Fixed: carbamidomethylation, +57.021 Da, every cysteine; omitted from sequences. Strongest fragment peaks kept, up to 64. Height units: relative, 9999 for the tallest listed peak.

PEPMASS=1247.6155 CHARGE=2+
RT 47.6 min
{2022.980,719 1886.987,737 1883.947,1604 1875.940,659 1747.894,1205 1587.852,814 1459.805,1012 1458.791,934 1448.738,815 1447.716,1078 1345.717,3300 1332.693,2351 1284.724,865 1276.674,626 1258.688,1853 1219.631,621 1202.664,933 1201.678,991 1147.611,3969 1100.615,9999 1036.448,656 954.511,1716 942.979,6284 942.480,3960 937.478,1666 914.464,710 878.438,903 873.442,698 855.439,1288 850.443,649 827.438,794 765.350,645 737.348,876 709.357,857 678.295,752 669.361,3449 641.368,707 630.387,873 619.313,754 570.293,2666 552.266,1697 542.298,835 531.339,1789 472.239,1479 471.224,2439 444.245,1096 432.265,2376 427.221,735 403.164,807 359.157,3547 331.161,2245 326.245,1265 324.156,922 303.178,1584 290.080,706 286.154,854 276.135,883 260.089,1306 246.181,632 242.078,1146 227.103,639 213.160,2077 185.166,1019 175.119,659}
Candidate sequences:
- GSDVIFQCEISGTPPFEVVWVK | probable
Mods: only the fixed ones | Precursor error: -3.4 ppm | Intensity explained: 49% | Measured neutral mass: 2493.216 Da | Order taken from the database: G1-D3, P14-E17, V21-K22
Fragment ions:
m/z 242.078: b3-H2O
m/z 246.181: y2
m/z 260.089: b3
m/z 331.161: a4
m/z 359.157: b4
m/z 403.164: internal CEI
m/z 432.265: y3
m/z 444.245: a5
m/z 471.224: internal PPFE
m/z 472.239: b5
m/z 531.339: y4
m/z 570.293: internal PPFEV
m/z 619.313: b6
m/z 630.387: y5
m/z 669.361: internal PPFEVV
m/z 1036.448: b9
m/z 1100.615: y9
m/z 1201.678: y10
m/z 1258.688: y11
m/z 1345.717: y12
m/z 1458.791: y13
m/z 1459.805: y13 iso1
m/z 1587.852: y14
m/z 1747.894: y15
m/z 1875.940: y16
m/z 2022.980: y17

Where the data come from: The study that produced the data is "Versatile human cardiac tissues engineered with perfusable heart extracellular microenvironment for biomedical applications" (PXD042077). The biological source of the sample is Sus scrofa domesticus. The sample: material: decellularized heart extracellular matrix hydrogel. The protease here was trypsin. Fragment spectra were generated by HCD and measured on Q Exactive HF.